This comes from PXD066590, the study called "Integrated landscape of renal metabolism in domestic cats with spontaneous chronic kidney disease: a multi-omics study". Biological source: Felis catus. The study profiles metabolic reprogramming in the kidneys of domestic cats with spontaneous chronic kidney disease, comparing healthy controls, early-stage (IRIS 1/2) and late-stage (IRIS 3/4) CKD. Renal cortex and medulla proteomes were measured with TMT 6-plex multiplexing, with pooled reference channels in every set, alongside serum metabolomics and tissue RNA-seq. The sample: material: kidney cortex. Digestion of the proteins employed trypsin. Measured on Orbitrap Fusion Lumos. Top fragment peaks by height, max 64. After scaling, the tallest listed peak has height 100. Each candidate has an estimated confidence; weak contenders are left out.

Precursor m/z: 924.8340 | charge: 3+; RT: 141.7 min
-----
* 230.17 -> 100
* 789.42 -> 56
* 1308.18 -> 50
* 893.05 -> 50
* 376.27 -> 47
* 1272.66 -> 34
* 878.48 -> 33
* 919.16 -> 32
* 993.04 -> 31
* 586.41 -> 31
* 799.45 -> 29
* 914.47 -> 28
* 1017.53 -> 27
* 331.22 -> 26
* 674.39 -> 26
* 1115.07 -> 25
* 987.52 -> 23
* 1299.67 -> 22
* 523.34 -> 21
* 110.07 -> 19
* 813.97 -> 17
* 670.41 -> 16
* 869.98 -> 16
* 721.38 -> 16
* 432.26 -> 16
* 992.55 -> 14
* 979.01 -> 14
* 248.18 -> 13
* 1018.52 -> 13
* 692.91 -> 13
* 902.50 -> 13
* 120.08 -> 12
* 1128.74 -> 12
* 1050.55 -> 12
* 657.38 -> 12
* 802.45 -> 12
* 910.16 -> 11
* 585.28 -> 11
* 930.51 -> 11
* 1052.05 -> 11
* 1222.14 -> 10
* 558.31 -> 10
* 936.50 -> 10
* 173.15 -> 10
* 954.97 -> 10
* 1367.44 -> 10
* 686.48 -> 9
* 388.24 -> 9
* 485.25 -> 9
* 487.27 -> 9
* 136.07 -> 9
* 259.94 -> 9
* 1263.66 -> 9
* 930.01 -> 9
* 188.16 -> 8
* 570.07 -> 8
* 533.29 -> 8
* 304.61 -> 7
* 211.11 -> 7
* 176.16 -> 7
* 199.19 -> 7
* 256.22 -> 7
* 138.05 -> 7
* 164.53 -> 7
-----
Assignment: (tmt)-TTIEDLDENQLK(tmt)DEFFK(tmt)
Estimated confidence: firm
Precursor mass error: -1.3 ppm
Intensity explained: 52%
Backbone bonds with an ion: 13 of 16
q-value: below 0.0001
Source protein: Sugar phosphate phosphatase (ARMT1, A0ABI7Y3S6)
Location: 168-184
Species: Felis catus
Measured neutral mass: 2771.480 Da
Order not shown by the fragments: I3-E4, N9-Q10, L11-K12
Fragment ions: immonium F = 120.08, whole tag = 230.17, b1 = 331.22, y1 = 376.27, b2 = 432.26, y2 = 523.34, y3 = 670.41, b4 = 674.39, y7++ = 692.91, b5 = 789.42, y4 = 799.45, y9++ = 813.97, y10-NH3++ = 869.98, y10++ = 878.48, b6 = 902.50, y5 = 914.47, parent-NH3+++ = 919.16, b12++ = 930.01, b12++ 13C = 930.51, b13-NH3++ = 979.01, b13++ = 987.52, y12++ = 992.55, b7 = 1017.53, b14++ = 1052.05